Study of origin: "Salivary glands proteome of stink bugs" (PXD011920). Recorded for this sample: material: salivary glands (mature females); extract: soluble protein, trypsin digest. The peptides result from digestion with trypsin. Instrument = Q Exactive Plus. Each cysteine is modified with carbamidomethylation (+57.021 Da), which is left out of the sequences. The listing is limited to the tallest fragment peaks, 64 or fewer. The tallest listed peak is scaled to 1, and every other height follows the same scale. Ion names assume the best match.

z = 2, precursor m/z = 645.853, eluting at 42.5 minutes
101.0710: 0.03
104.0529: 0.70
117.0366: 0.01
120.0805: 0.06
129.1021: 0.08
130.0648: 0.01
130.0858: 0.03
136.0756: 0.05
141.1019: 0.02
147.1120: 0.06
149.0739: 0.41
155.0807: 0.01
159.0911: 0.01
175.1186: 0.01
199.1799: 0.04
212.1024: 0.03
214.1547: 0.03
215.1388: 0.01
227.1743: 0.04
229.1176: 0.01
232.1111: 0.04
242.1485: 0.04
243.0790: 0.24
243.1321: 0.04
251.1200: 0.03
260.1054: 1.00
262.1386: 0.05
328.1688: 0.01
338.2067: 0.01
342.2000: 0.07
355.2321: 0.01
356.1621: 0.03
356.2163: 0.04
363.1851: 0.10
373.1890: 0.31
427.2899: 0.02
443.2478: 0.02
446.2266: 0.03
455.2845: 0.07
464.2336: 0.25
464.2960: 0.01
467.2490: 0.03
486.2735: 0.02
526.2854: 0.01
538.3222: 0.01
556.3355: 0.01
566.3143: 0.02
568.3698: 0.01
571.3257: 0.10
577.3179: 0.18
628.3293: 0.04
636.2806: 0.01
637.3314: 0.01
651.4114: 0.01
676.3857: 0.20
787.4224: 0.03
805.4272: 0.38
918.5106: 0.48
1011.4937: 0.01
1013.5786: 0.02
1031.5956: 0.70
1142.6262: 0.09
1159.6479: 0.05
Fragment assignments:
  260.11 b(2)
  1031.60 y(9)
  104.05 imm. M
  918.51 y(8)
  805.43 y(7)
  373.19 b(3)
  464.23 y(4)
  243.08 b(2)-NH3
  676.39 y(6)
  577.32 y(5)
  363.19 y(3)
  571.33 y(10)-H2O 2+
  1142.63 y(10)-NH3
  129.10 y(1)-H2O
  455.28 LLEV internal
  342.20 LEV internal
  147.11 y(1)
  1159.65 y(10)
  262.14 y(2)
  356.22 LLE internal
  232.11 a(2)
  243.13 LE internal
  199.18 LL-CO internal
  242.15 QL internal
  227.17 LL internal
  787.42 y(7)-H2O
  130.09 y(1)-NH3
  101.07 imm. Q
  356.16 b(3)-NH3
  214.15 QL-CO internal
  446.23 y(4)-H2O
  486.27 b(4)
  1013.58 y(9)-H2O
  443.25 EVIT internal
  229.12 EV internal
  637.33 prec-NH3 2+
  355.23 QLL internal
  338.21 LLE-H2O internal
  215.14 IT internal
Best candidate: MQLLEVITTDK [99%]
Mods: none | Formula: C56H99N13O19S | Precursor neutral mass: 1289.691 Da